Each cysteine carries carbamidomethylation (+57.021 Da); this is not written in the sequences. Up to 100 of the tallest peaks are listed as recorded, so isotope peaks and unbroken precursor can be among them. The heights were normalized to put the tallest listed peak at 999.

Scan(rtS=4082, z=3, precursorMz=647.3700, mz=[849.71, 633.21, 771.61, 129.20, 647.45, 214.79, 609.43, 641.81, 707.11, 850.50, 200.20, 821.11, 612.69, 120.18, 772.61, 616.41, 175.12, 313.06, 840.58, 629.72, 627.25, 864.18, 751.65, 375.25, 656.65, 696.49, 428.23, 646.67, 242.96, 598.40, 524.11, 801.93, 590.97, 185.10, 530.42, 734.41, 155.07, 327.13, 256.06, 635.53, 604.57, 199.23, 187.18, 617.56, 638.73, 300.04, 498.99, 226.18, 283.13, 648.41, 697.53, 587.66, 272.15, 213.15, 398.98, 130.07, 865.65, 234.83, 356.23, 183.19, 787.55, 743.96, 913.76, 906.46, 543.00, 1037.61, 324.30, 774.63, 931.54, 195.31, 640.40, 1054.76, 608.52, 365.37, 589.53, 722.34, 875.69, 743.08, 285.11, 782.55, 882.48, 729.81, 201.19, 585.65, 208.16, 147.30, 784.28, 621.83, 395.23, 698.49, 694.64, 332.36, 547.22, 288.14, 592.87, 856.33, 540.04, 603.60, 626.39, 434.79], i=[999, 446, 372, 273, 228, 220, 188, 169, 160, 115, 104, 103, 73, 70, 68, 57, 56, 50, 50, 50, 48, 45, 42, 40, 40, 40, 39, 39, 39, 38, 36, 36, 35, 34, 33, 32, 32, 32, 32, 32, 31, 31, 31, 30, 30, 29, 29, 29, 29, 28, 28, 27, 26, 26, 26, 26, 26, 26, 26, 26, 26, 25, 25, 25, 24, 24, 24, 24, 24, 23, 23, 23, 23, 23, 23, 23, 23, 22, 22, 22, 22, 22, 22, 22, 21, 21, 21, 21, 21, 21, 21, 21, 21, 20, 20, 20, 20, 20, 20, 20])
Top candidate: AK[Carbamyl]GVETSGITAIILDRPR
Probability: 50%
Other possibilities: [Carbamyl]-AKGVETSGITAIILDRPR (35%)
The fragments leave the site open.
From protein: Fructose-1,6-bisphosphatase (glpX, A0A1S1NZH6)
Protein positions: 162-179
Identified fragments, taking the likeliest candidate: 849.71 [y16++], 771.61 [y14++], 214.79 [y3++], 641.81 [prec-H2O+++], 707.11 [y13++], 200.20 [b4++], 821.11 [y15++], 1054.76 [y9]

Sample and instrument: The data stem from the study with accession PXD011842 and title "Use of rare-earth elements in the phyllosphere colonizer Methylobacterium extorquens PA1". The sample analysed here came from Methylorubrum extorquens PA1. Recorded for this sample: strain: PA1; material: bacterial cells. The protein sample was treated with trypsin for digestion. Tandem mass spectra were obtained on Orbitrap Fusion by means of HCD fragmentation. Fragment masses are of low resolution, good to about 0.5 m/z.